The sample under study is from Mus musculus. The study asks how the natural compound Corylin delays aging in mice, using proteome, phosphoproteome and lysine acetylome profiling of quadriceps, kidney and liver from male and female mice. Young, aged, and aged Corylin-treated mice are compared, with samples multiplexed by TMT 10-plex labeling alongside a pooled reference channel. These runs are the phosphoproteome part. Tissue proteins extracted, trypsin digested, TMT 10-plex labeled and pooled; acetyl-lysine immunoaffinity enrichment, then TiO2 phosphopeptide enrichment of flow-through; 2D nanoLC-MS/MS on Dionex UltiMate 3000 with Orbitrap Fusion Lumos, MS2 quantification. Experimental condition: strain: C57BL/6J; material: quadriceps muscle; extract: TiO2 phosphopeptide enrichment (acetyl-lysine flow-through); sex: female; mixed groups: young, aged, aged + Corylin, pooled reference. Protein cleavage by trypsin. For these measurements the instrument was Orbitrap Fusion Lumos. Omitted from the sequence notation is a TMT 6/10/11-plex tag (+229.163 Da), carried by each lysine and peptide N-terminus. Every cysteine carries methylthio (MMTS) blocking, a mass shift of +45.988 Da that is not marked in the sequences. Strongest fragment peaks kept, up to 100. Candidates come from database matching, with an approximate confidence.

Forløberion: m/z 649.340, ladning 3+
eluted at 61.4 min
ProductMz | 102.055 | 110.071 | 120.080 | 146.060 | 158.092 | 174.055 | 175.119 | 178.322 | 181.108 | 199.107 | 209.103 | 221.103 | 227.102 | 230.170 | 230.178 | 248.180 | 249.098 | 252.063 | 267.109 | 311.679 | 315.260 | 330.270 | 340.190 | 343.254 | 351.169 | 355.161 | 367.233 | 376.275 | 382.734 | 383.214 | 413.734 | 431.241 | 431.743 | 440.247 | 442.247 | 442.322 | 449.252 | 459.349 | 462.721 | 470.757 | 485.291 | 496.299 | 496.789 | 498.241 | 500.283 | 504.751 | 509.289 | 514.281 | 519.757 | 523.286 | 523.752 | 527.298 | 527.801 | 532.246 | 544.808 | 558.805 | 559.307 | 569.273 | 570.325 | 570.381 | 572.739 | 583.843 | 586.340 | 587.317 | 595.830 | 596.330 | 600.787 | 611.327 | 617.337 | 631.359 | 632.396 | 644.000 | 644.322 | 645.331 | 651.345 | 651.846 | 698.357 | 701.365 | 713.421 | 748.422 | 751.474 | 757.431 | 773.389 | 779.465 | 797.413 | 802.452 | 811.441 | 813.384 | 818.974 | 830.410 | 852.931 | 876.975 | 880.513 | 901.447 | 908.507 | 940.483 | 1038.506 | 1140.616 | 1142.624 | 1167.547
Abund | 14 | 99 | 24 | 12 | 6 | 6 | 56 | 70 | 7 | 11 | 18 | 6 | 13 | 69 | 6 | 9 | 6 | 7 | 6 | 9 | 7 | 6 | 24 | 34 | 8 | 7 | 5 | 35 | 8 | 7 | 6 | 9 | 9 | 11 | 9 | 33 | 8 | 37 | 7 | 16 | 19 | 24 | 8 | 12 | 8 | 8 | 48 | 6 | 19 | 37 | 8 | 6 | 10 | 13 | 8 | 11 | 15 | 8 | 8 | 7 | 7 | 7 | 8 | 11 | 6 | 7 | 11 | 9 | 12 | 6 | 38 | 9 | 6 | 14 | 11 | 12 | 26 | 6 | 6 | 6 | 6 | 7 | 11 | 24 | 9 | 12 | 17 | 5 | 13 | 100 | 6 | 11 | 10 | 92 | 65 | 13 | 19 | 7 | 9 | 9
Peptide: LVW(kyn)FEHAGQIQNDR
Estimated confidence: highly likely
Chemical formula: C84[13C]4H133N24[15N]O25; Calculated monoisotopic mass: 1945.0009 Da; Cleavages seen: 11 of 13; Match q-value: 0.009; Protein: Nebulin (Neb, A0A571BF58); Protein positions: 4997-5010; Order not fixed by the main ion series: Q11-D13
Ions assigned: 175.119 y1, 532.246 y4, 645.331 y5, 773.389 y6, 830.410 y7, 901.447 y8, 1038.506 y9, 519.757 y9^2, 1167.547 y10, 343.254 b1, 442.322 b2, 632.396 b3, 779.465 b4, 908.507 b5, 523.286 b6^2, 558.805 b7^2, 587.317 b8^2, 651.345 b9^2, 158.092 y1-NH3, 813.384 y7-NH3, 514.281 b6-H2O^2, 315.260 a1, 751.474 a4, 880.513 a5, 181.108 int. HA-CO, 209.103 int. HA, 249.098 int. EH-H2O, 267.109 int. EH, 102.055 imm E, 110.071 imm H, 120.080 imm F, 230.170 tag ion, 559.307 b7^2 iso1, 651.846 b9^2 iso1